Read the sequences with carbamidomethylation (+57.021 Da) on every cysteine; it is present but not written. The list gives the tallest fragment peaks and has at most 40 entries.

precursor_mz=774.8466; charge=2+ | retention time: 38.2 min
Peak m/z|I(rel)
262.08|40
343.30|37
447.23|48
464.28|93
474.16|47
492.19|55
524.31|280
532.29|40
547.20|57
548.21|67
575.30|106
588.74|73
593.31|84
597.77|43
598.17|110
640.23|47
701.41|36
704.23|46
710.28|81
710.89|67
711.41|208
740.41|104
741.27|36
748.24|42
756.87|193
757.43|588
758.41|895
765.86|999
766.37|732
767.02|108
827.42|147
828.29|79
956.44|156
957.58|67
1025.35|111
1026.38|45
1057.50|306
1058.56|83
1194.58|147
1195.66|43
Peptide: [+27.9949]-TPQHTESTDYVSR, 0.90
Mods: formylation on the N-terminus | Chemical formula: C64H97N19O26 | Mass error: -4.2 ppm | Share of listed intensity explained: 51% | Bonds covered: 8 of 12 | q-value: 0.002 | Protein's organism: Prymnesium parvum | Neutral mass: 1547.679 Da | Order not shown by the fragments: P2-Q3, T8-D9, Y10-V11, S12-R13
Ions assigned:
mz,ion
262.08,y2
343.30,y3-H2O
464.28,a4
474.16,b4-H2O
492.19,b4
524.31,y4
575.30,b5-H2O
593.31,b5
598.17,y10²⁺
701.41,y12-H2O²⁺
704.23,b6-H2O
710.28,y12²⁺
740.41,y6
741.27,y6 M+1
765.86,precursor-H2O²⁺
827.42,y7
828.29,y7 M+1
956.44,y8
957.58,y8 M+1
1025.35,b9
1026.38,b9 M+1
1057.50,y9
1058.56,y9 M+1
1194.58,y10
1195.66,y10 M+1

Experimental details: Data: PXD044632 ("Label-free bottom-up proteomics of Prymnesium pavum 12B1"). Sample: Prymnesium parvum. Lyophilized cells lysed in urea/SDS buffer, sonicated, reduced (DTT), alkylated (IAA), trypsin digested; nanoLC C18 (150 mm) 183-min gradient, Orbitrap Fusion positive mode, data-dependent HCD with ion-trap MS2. Recorded for this sample: strain: 12B1; material: lyophilized cell pellet; extract: tryptic peptides (urea/SDS lysate). Enzyme used for proteolysis: trypsin. Recorded with CID fragmentation (instrument: Orbitrap Fusion). Fragment tolerance: 0.5 m/z.